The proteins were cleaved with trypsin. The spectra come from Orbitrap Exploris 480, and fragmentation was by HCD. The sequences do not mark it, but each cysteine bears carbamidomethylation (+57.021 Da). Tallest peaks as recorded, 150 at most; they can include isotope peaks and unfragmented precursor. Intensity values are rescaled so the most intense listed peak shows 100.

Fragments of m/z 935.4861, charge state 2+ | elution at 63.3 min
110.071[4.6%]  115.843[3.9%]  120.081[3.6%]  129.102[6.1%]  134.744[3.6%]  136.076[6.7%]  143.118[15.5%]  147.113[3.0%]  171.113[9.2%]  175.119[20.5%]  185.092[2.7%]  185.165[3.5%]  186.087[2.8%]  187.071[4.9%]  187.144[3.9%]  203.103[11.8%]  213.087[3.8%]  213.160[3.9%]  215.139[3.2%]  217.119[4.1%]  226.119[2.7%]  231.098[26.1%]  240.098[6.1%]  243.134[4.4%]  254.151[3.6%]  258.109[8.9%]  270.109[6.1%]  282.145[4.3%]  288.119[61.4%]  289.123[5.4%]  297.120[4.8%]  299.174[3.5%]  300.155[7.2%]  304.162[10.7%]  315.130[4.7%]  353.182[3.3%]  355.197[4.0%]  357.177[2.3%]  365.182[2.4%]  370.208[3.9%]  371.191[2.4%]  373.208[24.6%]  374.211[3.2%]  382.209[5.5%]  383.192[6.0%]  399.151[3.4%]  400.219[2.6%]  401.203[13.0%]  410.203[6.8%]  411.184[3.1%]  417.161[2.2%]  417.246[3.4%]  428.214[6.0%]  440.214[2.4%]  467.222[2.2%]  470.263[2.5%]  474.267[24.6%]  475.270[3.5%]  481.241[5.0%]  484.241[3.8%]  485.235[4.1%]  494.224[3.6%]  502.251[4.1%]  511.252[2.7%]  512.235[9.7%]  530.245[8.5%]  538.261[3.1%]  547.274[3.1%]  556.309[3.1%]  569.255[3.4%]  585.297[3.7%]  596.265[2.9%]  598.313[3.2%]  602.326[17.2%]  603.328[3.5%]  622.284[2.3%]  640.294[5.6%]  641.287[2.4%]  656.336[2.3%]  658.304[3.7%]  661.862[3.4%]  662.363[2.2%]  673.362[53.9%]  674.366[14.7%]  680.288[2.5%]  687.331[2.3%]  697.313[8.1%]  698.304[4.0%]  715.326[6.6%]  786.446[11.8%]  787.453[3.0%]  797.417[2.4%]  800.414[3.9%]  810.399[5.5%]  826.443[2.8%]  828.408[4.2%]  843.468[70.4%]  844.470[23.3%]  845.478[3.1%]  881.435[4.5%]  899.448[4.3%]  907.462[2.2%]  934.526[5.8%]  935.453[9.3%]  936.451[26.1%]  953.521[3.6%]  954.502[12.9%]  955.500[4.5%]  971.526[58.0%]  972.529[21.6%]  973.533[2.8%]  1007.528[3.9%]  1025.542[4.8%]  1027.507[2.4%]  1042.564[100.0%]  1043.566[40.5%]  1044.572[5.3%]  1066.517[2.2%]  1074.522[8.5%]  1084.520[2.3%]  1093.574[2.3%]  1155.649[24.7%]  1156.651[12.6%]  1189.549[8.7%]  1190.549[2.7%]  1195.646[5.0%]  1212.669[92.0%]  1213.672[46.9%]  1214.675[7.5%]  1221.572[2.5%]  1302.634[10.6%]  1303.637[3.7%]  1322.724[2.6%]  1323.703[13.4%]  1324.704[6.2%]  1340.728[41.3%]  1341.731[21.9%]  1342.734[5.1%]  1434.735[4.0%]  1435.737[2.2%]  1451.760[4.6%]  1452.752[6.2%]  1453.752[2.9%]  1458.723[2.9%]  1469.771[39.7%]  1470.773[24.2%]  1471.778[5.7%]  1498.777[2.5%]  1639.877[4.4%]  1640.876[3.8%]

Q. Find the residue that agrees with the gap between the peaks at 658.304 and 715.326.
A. Peak-to-peak difference 57.022; matches glycine (G), residue mass 57.021.

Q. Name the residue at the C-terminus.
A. That is arginine (R).

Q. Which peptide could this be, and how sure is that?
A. TEGIEQGLAQGIAQGIER
Posterior probability: 0.99

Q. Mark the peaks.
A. [(143.12, "int GI-CO"), (171.11, "int GI"), (175.12, "y1+"), (186.09, "int QG"), (187.07, "int EG"), (203.10, "a2+"), (213.09, "b2-H2O+"), (215.14, "int IE-CO"), (231.10, "b2+"), (240.10, "int EQ-H2O"), (243.13, "int IE"), (258.11, "int EQ"), (270.11, "b3-H2O+"), (282.15, "int EGI-H2O"), (288.12, "b3+"), (289.12, "b3+ isotope"), (297.12, "int EQG-H2O"), (299.17, "int QGL"), (300.16, "int EGI"), (304.16, "y2+"), (315.13, "int EQG"), (353.18, "int IEQ-H2O"), (370.21, "int QGLA"), (371.19, "int IEQ"), (373.21, "a4+"), (374.21, "a4+ isotope"), (383.19, "b4-H2O+"), (400.22, "y3-NH3+"), (401.20, "b4+"), (417.25, "y3+"), (428.21, "int GIEQ"), (474.27, "y4+"), (475.27, "y4+ isotope"), (502.25, "a5+"), (512.24, "b5-H2O+"), (530.25, "b5+"), (585.30, "y5-NH3+"), (602.33, "y5+"), (603.33, "y5+ isotope"), (640.29, "b6-H2O+"), (656.34, "y6-NH3+"), (658.30, "b6+"), (661.86, "y13-H2O++"), (662.36, "y13-H2O++ isotope"), (673.36, "y6+"), (674.37, "y6+ isotope"), (687.33, "a7+"), (697.31, "b7-H2O+"), (698.30, "b7-NH3+"), (715.33, "b7+"), (786.45, "y7+"), (787.45, "y7+ isotope"), (800.41, "a8+"), (810.40, "b8-H2O+"), (826.44, "y8-NH3+"), (828.41, "b8+"), (843.47, "y8+"), (844.47, "y8+ isotope"), (845.48, "y8+ 2nd isotope"), (881.44, "b9-H2O+"), (899.45, "b9+"), (953.52, "y9-H2O+"), (954.50, "y9-NH3+"), (955.50, "y9-NH3+ isotope"), (971.53, "y9+"), (972.53, "y9+ isotope"), (973.53, "y9+ 2nd isotope"), (1025.54, "y10-NH3+"), (1027.51, "b10+"), (1042.56, "y10+"), (1043.57, "y10+ isotope"), (1044.57, "y10+ 2nd isotope"), (1066.52, "b11-H2O+"), (1084.52, "b11+"), (1155.65, "y11+"), (1156.65, "y11+ isotope"), (1195.65, "y12-NH3+"), (1212.67, "y12+"), (1213.67, "y12+ isotope"), (1214.68, "y12+ 2nd isotope"), (1322.72, "y13-H2O+"), (1323.70, "y13-NH3+"), (1324.70, "y13-NH3+ isotope"), (1340.73, "y13+"), (1341.73, "y13+ isotope"), (1342.73, "y13+ 2nd isotope"), (1451.76, "y14-H2O+"), (1452.75, "y14-NH3+"), (1453.75, "y14-NH3+ isotope"), (1469.77, "y14+"), (1470.77, "y14+ isotope"), (1471.78, "y14+ 2nd isotope"), (1639.88, "y16+"), (1640.88, "y16+ isotope")]
Probably mixed in: VLAEGVLDGGSYGYTLTR, charge 2, m/z 935.98; its peaks: b2+ 213.16, b5+ 470.26, y10+ 1074.52, y11+ 1189.55, y12+ 1302.63, y14+ 1458.72